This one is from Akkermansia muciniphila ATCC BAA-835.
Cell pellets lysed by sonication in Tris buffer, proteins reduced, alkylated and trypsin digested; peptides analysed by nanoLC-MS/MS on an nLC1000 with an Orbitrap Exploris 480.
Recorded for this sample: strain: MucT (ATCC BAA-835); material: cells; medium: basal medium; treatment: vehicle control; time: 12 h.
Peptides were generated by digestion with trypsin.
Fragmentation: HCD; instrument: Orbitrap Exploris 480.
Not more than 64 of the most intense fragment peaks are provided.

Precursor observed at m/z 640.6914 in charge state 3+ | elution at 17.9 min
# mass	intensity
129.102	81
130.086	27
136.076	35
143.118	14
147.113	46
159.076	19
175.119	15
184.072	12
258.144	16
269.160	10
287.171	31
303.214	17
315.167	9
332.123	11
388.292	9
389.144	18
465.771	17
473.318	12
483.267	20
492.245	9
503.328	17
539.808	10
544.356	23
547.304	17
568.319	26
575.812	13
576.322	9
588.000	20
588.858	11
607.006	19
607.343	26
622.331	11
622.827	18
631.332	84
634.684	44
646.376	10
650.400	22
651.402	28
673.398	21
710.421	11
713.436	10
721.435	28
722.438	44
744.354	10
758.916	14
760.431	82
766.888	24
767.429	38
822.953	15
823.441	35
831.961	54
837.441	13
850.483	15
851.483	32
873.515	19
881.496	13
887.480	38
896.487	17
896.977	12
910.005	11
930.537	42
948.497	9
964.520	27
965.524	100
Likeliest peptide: TGVENKDNIYRLELKK
Conf.: high
Other possibilities: none found
Formula: C84H142N24O27 | Theoretical neutral mass: 1919.0476 Da | Precursor error: +2.5 ppm | Intensity explained: 35% | Backbone bonds with an ion: 8 of 15 | Protein's organism: Akkermansia muciniphila
Fragment assignments: 129.10 is y1-H2O+, 130.09 is y1-NH3+, 136.08 is immonium Y, 147.11 is y1+, 159.08 is b2+, 258.14 is b3+, 315.17 is b6++, 388.29 is y3+, 588.00 is y14+++, 588.86 is y9++, 607.01 is y15+++, 607.34 is y15+++ isotope, 634.68 is prec-H2O+++, 646.38 is y10++, 710.42 is y11++, 744.35 is b7+, 766.89 is b13++, 822.95 is y13-H2O++, 831.96 is y13++, 881.50 is y14++, 887.48 is b15++, 910.01 is y15++
Apparently also in the isolation window: EGYGLSEAGIKR, 2+, precursor 640.34. Ions: 175.12 is y1+, 303.21 is y2+, 473.32 is y4+, 544.36 is y5+, 673.40 is y6+, 760.43 is y7+, 873.52 is y8+, 930.54 is y9+